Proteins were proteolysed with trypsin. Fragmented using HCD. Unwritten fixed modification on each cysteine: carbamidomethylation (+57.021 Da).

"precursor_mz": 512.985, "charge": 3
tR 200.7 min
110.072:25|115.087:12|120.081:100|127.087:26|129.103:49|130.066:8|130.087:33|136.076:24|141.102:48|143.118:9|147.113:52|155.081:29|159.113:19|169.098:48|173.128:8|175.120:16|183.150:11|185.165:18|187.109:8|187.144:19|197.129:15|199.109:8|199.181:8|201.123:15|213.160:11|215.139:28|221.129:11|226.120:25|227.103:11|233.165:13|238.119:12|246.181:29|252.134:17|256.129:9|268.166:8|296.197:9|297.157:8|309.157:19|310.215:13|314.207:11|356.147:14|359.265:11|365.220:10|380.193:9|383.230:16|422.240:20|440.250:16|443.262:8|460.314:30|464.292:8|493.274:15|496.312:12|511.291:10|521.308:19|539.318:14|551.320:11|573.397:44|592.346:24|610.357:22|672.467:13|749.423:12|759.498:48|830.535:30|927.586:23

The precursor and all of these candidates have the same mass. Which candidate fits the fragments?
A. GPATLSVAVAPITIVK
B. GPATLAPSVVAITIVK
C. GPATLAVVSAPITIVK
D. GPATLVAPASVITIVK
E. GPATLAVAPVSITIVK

D: GPATLVAPASVITIVK. b and y ion matches: 8 for A, 9 for B, 12 for C, 15 for D and 13 for E.

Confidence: 0.99
Ions assigned:
  127.087 a2
  129.103 y1-H2O
  130.087 y1-NH3
  141.102 PA-CO internal
  147.113 y1
  155.081 b2
  159.113 SV-CO internal
  169.098 PA internal
  185.165 LV-CO internal
  187.109 SV internal
  187.144 TL-CO internal
  197.129 TL-H2O internal
  213.160 LV internal
  215.139 TL internal
  226.120 b3
  238.119 PAS-H2O internal
  246.181 y2
  256.129 PAS internal
  268.166 VAP internal
  296.197 TLV-H2O internal
  309.157 b4-H2O
  314.207 TLV internal
  359.265 y3
  383.230 PATL internal
  422.240 b5-H2O
  440.250 b5
  460.314 y4
  464.292 y9(2+)
  521.308 b6-H2O
  539.318 b6
  573.397 y5
  592.346 b7-H2O
  610.357 b7
  672.467 y6
  759.498 y7
  830.535 y8
  927.586 y9